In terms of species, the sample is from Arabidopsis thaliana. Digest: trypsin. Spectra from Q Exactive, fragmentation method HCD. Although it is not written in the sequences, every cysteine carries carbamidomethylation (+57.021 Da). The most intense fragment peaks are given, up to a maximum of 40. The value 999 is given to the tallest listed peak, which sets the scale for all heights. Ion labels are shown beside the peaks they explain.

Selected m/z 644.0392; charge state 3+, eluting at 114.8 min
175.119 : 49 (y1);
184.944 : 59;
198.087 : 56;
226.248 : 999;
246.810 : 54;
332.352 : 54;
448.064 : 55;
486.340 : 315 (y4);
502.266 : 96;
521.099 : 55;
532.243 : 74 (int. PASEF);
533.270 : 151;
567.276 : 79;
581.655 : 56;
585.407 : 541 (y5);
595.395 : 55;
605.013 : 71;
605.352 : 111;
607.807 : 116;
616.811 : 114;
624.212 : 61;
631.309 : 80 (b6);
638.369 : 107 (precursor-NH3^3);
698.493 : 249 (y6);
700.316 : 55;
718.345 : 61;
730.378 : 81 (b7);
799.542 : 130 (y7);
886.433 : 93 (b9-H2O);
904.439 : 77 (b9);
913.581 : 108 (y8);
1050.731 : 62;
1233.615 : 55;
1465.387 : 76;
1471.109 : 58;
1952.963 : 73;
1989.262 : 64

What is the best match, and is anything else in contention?
VPASEFVSSINTIVVVIR, 0.99

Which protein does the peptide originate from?
Probable pectinesterase/pectinesterase inhibitor 44 (PME44, Q9SMY7), residues 30 to 47 (shared; other genes: 2).